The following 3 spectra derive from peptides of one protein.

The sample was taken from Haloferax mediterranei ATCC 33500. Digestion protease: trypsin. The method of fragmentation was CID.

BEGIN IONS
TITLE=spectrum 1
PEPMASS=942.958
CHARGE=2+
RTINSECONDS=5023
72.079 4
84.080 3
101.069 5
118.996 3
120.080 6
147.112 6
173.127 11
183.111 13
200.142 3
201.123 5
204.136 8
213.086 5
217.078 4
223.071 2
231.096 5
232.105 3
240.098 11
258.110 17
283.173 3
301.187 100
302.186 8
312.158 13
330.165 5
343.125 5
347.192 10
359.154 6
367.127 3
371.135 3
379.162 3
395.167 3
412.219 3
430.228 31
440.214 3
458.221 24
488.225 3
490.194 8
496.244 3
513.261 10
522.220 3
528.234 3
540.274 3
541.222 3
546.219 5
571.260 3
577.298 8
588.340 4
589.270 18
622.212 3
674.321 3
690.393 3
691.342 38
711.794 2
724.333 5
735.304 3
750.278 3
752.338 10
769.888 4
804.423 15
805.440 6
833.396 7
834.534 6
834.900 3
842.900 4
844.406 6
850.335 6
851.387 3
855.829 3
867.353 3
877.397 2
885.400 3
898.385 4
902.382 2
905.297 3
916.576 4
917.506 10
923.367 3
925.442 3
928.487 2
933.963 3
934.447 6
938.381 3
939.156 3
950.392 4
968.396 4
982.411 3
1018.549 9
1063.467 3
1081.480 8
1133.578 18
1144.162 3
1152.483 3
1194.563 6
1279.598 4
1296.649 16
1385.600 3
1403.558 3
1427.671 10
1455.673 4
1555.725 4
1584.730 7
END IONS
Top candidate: VTEQMYDTLINFEPGK [high]
Fragment ions:
147.112,y1
204.136,y2
301.187,y3
430.228,y4
577.298,y5
691.342,y6
804.423,y7
917.506,y8
1018.549,y9
1133.578,y10
1296.649,y11
1427.671,y12
1555.725,y13
842.900,y14²⁺
201.123,b2
330.165,b3
458.221,b4
589.270,b5
752.338,b6
867.353,b7
968.396,b8
1081.480,b9
1194.563,b10
1455.673,b12
1584.730,b13
283.173,y3-H2O
412.219,y4-H2O
674.321,y6-NH3
1279.598,y11-NH3
183.111,b2-H2O
312.158,b3-H2O
440.214,b4-H2O
571.260,b5-H2O
735.304,b6-NH3
850.335,b7-NH3
950.392,b8-H2O
1063.467,b9-H2O
173.127,a2
724.333,a6
933.963,prec-H2O²⁺
934.447,prec-NH3²⁺
213.086,int TE-H2O
231.096,int TE
359.154,int TEQ
490.194,int TEQM
72.079,immonium V
84.080,immonium K-NH3
120.080,immonium F

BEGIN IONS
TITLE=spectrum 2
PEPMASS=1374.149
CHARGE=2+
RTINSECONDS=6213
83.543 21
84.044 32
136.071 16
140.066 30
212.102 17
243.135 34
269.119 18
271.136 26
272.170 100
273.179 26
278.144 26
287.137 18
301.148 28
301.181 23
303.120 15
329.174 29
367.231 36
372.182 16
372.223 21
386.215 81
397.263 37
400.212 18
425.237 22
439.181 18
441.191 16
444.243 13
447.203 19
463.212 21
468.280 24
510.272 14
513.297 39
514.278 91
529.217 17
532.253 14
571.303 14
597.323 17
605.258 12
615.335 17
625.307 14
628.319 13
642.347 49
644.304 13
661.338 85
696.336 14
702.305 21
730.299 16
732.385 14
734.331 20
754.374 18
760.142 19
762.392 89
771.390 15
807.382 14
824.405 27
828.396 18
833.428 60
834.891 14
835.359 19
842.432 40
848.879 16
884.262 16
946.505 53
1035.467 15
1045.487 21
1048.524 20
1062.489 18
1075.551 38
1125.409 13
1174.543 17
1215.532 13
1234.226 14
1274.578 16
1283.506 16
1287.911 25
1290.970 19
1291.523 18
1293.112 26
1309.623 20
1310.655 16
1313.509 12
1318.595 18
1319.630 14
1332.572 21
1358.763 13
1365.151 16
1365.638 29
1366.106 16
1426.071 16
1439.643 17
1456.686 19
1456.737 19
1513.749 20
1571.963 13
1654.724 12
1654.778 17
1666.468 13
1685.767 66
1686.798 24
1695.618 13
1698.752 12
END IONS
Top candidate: AQSLLEEAGYGDGFSFELATFQNPR [high]
Fragment ions:
272.170,y2
386.215,y3
514.278,y4
661.338,y5
762.392,y6
833.428,y7
946.505,y8
1075.551,y9
1456.737,y12
1513.749,y13
1685.767,y15
1174.543,y21²⁺
1274.578,y23²⁺
287.137,b3
400.212,b4
513.297,b5
642.347,b6
771.390,b7
842.432,b8
1062.489,b10
644.304,y5-NH3
834.891,y15-NH3²⁺
625.307,b6-NH3
754.374,b7-NH3
824.405,b8-H2O
1045.487,b10-NH3
1654.724,b16-H2O
372.223,a4
1365.151,prec-H2O²⁺
1365.638,prec-NH3²⁺
212.102,int NP
243.135,int LE
84.044,immonium E-H2O

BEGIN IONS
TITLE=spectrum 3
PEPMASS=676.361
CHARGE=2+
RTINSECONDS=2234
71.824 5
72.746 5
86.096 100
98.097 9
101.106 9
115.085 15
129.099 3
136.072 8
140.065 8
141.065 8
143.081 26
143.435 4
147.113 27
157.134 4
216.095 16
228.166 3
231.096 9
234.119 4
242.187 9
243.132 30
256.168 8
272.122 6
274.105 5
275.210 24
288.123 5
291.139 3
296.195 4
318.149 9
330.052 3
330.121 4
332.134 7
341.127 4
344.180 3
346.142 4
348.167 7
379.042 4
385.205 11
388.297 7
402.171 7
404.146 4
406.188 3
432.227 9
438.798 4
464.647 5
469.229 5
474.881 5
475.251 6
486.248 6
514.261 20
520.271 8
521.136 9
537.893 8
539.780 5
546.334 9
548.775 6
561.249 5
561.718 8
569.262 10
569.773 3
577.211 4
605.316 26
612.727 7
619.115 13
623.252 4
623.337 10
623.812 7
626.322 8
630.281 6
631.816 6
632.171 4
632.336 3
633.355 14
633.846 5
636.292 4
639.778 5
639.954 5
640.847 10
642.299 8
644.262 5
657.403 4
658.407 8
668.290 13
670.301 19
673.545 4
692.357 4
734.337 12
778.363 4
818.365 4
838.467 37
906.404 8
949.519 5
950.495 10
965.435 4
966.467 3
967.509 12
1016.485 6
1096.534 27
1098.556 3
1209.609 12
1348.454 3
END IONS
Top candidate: AAIEEYGTELKK [high]
Fragment ions:
147.113,y1
275.210,y2
388.297,y3
838.467,y7
967.509,y8
1096.534,y9
548.775,y9²⁺
605.316,y10²⁺
640.847,y11²⁺
143.081,b2
256.168,b3
385.205,b4
514.261,b5
734.337,b7
657.403,y6-H2O
950.495,y8-NH3
475.251,y8-H2O²⁺
539.780,y9-H2O²⁺
632.336,y11-NH3²⁺
115.085,a2
228.166,a3
231.096,int TE
242.187,int LK
344.180,int TEL
86.096,immonium L/I

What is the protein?
ABC transporter substrate-binding protein (oppA, I3R270).

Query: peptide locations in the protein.
VTEQMYDTLINFEPGK (88-103), AAIEEYGTELKK (212-223), AQSLLEEAGYGDGFSFELATFQNPR (379-403).

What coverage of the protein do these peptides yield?
Out of 572 residues, 53; that is 9%.